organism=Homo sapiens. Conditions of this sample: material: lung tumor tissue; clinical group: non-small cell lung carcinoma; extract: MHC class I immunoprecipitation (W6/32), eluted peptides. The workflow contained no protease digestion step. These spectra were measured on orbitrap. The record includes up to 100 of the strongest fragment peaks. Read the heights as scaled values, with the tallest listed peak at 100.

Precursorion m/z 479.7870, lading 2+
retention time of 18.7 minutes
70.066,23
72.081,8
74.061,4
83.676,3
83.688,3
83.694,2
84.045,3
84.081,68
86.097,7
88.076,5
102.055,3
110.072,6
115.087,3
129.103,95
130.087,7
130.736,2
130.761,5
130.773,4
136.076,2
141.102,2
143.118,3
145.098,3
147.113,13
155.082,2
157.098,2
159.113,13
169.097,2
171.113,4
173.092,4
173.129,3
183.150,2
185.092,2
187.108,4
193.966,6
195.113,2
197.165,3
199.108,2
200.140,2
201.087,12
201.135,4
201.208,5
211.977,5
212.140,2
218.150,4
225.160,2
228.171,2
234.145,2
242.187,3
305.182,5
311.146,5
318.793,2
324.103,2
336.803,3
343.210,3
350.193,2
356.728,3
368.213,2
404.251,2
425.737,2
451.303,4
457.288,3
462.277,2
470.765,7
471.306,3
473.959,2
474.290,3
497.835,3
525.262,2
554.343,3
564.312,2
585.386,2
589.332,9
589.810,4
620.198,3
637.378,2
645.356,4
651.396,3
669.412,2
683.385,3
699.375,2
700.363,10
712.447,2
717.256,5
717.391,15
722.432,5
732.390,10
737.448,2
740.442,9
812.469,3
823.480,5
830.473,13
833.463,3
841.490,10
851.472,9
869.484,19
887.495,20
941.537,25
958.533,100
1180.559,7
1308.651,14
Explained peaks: Imm-V = 72.08 | Imm-Q-NH3 = 84.05 | Imm-K-NH3 = 84.08 | Imm-L/I = 86.10 | y_1-H2O = 129.10 | y_1-NH3 = 130.09 | y_1 = 147.11 | y_2-H2O = 200.14 | y_2 = 218.15 | b_2-NH3 = 225.16 | b_2 = 242.19 | y_3 = 305.18 | y_7-H2O²⁺ = 350.19 | y_4 = 404.25 | y_6 = 589.33 | y_7-H2O = 699.38 | y_7-NH3 = 700.36 | y_7 = 717.39 | b_8 = 812.47 | y_8 = 830.47
Proposed peptide: KLQGQVSAK
Confidence: 90%
Also possible: none
Modifications: none | Formula: C41H75N13O13 | Mass error: -1.3 ppm | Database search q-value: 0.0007 | Organism: Homo sapiens | Residues whose order the peaks leave open: G4-Q5